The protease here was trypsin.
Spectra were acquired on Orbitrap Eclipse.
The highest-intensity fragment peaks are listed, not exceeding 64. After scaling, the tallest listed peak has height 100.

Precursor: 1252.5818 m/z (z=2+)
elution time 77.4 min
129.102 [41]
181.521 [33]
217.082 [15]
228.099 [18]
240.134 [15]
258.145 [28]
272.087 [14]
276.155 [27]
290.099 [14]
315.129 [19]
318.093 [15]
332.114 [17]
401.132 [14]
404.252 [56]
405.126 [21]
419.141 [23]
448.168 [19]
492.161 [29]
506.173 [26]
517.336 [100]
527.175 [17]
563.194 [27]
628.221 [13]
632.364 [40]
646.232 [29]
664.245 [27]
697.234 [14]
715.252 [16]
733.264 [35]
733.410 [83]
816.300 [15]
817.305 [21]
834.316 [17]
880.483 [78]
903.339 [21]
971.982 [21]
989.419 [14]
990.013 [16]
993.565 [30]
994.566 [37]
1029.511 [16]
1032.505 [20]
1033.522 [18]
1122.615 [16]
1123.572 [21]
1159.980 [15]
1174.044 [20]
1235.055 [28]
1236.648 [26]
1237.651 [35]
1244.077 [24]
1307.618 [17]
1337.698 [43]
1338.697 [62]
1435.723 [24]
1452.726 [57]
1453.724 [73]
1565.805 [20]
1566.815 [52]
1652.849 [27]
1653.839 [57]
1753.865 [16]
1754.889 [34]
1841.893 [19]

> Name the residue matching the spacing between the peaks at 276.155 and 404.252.
Gap: 128.097 | Match: lysine (K) | Residue mass: 128.095

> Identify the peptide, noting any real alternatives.
ASSSDDTSTSLDTNELFTDLKEK (confidence 0.99)

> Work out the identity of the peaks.
y2 +EK at 276.155, y3 +K at 404.252, y4 +L at 517.336, y5 +D at 632.364, y6 +T at 733.410, y7 +F at 880.483, y8 +L at 993.565, y9 +E at 1122.615, y10 +N at 1236.648, y11 +T at 1337.698, y12 +D at 1452.726, y13 +L at 1565.805, y14 +S at 1652.849, b5 at 448.168, b6 +D at 563.194, b7 +T at 664.245, y1-H2O at 129.102, y2-H2O at 258.145, b3-H2O at 228.099, b4-H2O at 315.129, b7-H2O at 646.232, b8-H2O at 733.264, b9-H2O at 834.316, p-NH3++ at 1244.077, internal-DT at 217.082, internal-SSD-H2O at 272.087, internal-SSD at 290.099, internal-SDD at 318.093, internal-SSDD at 405.126, internal-SDDT at 419.141, y8 isotope at 994.566, y10 isotope at 1237.651, y11 isotope at 1338.697, y12 isotope at 1453.724

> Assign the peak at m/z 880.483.
m/z 880.483 is labelled y7, which refers to the last 7 residues (FTDLKEK), charge 1+.

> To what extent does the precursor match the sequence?
+1.6 ppm, based on a calculated m/z of 1252.5798.

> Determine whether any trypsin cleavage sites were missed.
Missed after K21; count 1.